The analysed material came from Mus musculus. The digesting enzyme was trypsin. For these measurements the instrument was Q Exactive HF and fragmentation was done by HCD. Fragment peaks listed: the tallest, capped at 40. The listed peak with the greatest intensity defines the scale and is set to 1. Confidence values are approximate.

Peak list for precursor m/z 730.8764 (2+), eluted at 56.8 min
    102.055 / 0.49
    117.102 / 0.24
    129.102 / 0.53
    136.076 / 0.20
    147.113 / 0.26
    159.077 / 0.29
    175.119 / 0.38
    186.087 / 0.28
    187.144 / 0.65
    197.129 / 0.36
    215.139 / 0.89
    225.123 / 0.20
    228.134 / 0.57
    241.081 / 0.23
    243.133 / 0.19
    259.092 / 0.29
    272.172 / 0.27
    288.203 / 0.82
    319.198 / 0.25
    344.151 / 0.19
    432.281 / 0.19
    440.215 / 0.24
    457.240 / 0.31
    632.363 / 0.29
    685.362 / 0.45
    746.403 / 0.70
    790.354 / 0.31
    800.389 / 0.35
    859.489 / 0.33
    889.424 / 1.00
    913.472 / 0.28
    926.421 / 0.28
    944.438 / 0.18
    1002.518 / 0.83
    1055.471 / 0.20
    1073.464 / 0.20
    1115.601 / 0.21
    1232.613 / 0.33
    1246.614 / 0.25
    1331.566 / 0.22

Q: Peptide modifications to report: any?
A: No.

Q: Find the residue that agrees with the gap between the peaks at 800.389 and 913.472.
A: Taking the difference yields 113.083, in agreement with leucine or isoleucine (L/I), residue mass 113.084.

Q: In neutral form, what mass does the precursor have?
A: The expression (m/z − 1.00728) × 2 evaluates to 1459.738 Da.

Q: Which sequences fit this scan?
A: TITTMIDGPQDLR
Match confidence: high

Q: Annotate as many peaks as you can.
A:
| m/z | ion |
|---|---|
| 215.139 | b2 |
| 288.203 | y2 |
| 187.144 | a2 |
| 685.362 | y6 |
| 175.119 | y1 |
| 197.129 | b2-H2O |
| 800.389 | y7 |
| 457.240 | y8^2 |
| 913.472 | y8 |
| 1246.614 | y11 |
Likely also present: ELTERAEDEEEINAELTAK [z=3] - y1 147.113, b2 243.133, y3 319.198, y4 432.281, y6 632.363, y7 746.403, y8 859.489, b11 1331.566